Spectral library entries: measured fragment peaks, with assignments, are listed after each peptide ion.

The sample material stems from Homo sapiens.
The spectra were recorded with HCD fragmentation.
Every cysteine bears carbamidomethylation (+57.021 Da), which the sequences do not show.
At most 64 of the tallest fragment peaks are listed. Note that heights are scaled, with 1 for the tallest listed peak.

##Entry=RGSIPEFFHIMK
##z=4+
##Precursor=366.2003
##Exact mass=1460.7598
#mass/charge | relative abundance | annotation
110.073 | 0.227 | imm. H
120.082 | 0.199 | imm. F
129.104 | 0.145 | y1-H2O
130.088 | 0.117 | y1-NH3
147.114 | 0.193 | y1
150.594 | 0.045 | 
169.110 | 0.041 | 
173.130 | 0.041 | 
175.121 | 0.043 | 
184.626 | 0.177 | 
193.631 | 0.100 | 
199.110 | 0.314 | PE-CO internal
214.132 | 0.290 | b2
223.157 | 0.080 | HI-CO internal
227.105 | 0.258 | PE internal
231.115 | 0.046 | 
249.126 | 0.083 | 
251.153 | 0.088 | HI internal
256.142 | 0.064 | y4-NH3++
267.151 | 0.039 | 
273.170 | 0.459 | a3
278.156 | 0.203 | y2
283.154 | 0.168 | b3-H2O
285.138 | 0.114 | FH internal
300.181 | 0.135 | 
301.165 | 1.000 | b3
315.659 | 0.050 | 
318.192 | 0.202 | 
329.656 | 0.154 | 
342.705 | 0.066 | 
350.185 | 0.281 | y8+++
369.228 | 0.050 | 
374.175 | 0.113 | PEF internal
386.201 | 0.050 | 
386.255 | 0.637 | a4
391.241 | 0.115 | y3
398.223 | 0.111 | FHI internal
402.219 | 0.065 | 
411.724 | 0.052 | y6++
414.250 | 0.410 | b4
416.242 | 0.043 | 
432.207 | 0.176 | FFH internal
434.260 | 0.068 | 
467.241 | 0.134 | y7-H2O++
489.777 | 0.066 | 
493.250 | 0.064 | 
515.244 | 0.060 | 
521.244 | 0.052 | PEFF internal
524.773 | 0.152 | y8++
528.301 | 0.135 | y4
543.241 | 0.113 | 
545.293 | 0.127 | FFHI internal
547.348 | 0.085 | 
554.295 | 0.056 | 
561.251 | 0.075 | EFFH internal
630.311 | 0.101 | 
656.324 | 0.055 | 
658.305 | 0.245 | PEFFH internal
674.337 | 0.061 | 
675.370 | 0.137 | y5
676.365 | 0.058 | 
771.389 | 0.054 | PEFFHI internal
822.441 | 0.163 | y6
951.486 | 0.122 | y7
Posterior probability: 0.99

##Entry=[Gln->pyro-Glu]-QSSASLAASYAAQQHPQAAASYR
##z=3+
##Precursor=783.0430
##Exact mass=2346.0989
#mass/charge | relative abundance | annotation
129.103 | 0.026 | 
141.067 | 0.025 | 
152.201 | 0.022 | 
175.120 | 0.056 | y1
176.805 | 0.023 | 
201.123 | 0.030 | SL internal
203.123 | 0.039 | 
254.149 | 0.042 | ASL-H2O internal
259.533 | 0.030 | 
272.162 | 0.031 | ASL internal
286.103 | 0.143 | b3
294.952 | 0.137 | 
296.448 | 0.030 | 
311.134 | 0.077 | 
313.028 | 0.035 | 
329.146 | 0.185 | a4
339.131 | 0.223 | b4-H2O
357.141 | 0.402 | b4
375.168 | 0.039 | 
425.216 | 0.046 | y3
426.163 | 0.683 | b5-H2O
444.173 | 0.367 | b5
496.253 | 0.055 | y4
511.253 | 0.054 | 
536.258 | 0.037 | 
539.246 | 0.565 | b6-H2O
556.273 | 0.043 | y10-NH3++
557.257 | 0.217 | b6
610.283 | 0.138 | b7-H2O
619.805 | 0.058 | y11-H2O++
620.309 | 0.060 | y6-H2O
628.291 | 0.352 | b7
628.805 | 0.051 | y11++
629.303 | 0.182 | 
638.334 | 0.041 | y6
657.303 | 0.050 | 
657.793 | 0.052 | 
664.334 | 0.264 | y12++
699.333 | 0.164 | b8
699.846 | 0.357 | y13++
700.344 | 0.369 | y13++ iso1
702.367 | 0.066 | 
718.327 | 0.039 | 
755.789 | 0.040 | 
773.361 | 0.053 | 
777.369 | 0.047 | p-NH3+++
781.382 | 0.283 | y14++
816.382 | 0.051 | y15-NH3++
824.897 | 0.785 | y15++
851.409 | 0.056 | y16-H2O++
851.911 | 0.168 | y16-NH3++
860.414 | 0.871 | y16++
863.437 | 0.715 | y8
887.924 | 0.127 | 
895.933 | 1.000 | y17++
910.498 | 0.049 | 
952.477 | 0.131 | y18++
952.978 | 0.217 | y18++ iso1
995.998 | 0.055 | y19++
1000.504 | 0.288 | y9
1128.568 | 0.143 | y10
1129.541 | 0.049 | 
1256.636 | 0.056 | 
1328.642 | 0.046 | 
Posterior probability: 0.99